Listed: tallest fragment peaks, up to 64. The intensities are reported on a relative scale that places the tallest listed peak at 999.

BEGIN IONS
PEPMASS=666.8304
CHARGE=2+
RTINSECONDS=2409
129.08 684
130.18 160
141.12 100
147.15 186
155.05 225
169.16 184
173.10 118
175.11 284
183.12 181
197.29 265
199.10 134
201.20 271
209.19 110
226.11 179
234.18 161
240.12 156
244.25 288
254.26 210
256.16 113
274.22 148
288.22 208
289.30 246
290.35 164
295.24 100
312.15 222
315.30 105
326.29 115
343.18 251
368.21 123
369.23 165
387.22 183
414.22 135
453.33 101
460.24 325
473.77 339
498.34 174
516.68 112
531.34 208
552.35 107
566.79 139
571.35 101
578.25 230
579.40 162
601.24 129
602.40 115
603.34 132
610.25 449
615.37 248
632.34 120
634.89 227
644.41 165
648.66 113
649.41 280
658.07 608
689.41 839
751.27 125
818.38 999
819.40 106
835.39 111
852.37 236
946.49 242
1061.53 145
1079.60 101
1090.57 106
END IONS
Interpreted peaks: y1 +R (175.11); y3 +PA (343.18); y4 +A (414.22); y5 +W(+31.99) (632.34); y6 +G (689.41); y7 +E (818.38); y8 +K (946.49); y8^2+ (473.77); y9 +D (1061.53); y9^2+ (531.34); y10^2+ +A (566.79); y11^2+ +S (610.25); b2 +LS (201.20); b4 +AD (387.22); b6 +KE (644.41); b8^2+ +GW(+31.99) (460.24); b2-H2O (183.12); b4-H2O (369.23); b5-NH3 (498.34); a2 (173.10); a3 (244.25); precursor-H2O^2+ (658.07); y7 isotope (819.40)
Proposed peptide: LSADKEGW(+31.99)APAR (probable, 90%)
Modifications: dioxidation on W8 | Formula: C57H89N17O20 | Error: -0.5 ppm | Intensity explained: 49% | Measured neutral mass: 1331.646 Da

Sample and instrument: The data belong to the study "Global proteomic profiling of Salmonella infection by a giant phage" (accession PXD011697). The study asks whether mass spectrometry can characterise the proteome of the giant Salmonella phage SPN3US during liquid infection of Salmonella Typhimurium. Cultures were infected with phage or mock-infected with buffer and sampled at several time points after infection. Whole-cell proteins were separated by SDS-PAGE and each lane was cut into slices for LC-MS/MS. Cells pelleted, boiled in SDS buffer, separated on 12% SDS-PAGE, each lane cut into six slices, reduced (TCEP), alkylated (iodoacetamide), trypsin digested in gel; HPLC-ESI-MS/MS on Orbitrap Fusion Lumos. The enzyme used for digestion was trypsin. The experiment used Orbitrap Fusion Lumos as its mass spectrometer. Expect fragment mass errors of up to 0.5 m/z.